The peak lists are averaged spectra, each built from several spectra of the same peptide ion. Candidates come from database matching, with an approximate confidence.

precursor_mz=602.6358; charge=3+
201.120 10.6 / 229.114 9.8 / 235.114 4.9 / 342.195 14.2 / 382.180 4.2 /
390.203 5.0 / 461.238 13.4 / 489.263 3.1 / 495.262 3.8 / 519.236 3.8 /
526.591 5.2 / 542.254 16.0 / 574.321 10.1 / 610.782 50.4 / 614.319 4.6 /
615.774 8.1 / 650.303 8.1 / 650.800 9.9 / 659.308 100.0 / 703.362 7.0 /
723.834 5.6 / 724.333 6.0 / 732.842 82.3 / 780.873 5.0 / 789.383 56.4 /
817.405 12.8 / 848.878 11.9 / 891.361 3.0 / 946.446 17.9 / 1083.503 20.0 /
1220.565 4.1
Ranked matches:
  DLIFPHHENELAQSR [leaning]
  DLIFPHHENEIAQSR [doubtful]
Fragment matches (best match):
  201.120 a2
  229.114 b2
  235.114 internal-PH
  342.195 b3
  382.180 internal-FPH
  390.203 y3
  461.238 y4
  489.263 b4
  495.262 internal-IFPH
  519.236 internal-FPHH
  526.591 y13^3
  542.254 y9^2
  574.321 y5
  610.782 y10^2
  650.303 y11-H2O^2
  650.800 y11-NH3^2
  659.308 y11^2
  703.362 y6
  723.834 y12-H2O^2
  724.333 y12-NH3^2
  732.842 y12^2
  780.873 y13-NH3^2
  789.383 y13^2
  817.405 y7
  946.446 y8
  1083.503 y9
  1220.565 y10

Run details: Biological source: Zea mays. Fragmentation by CID.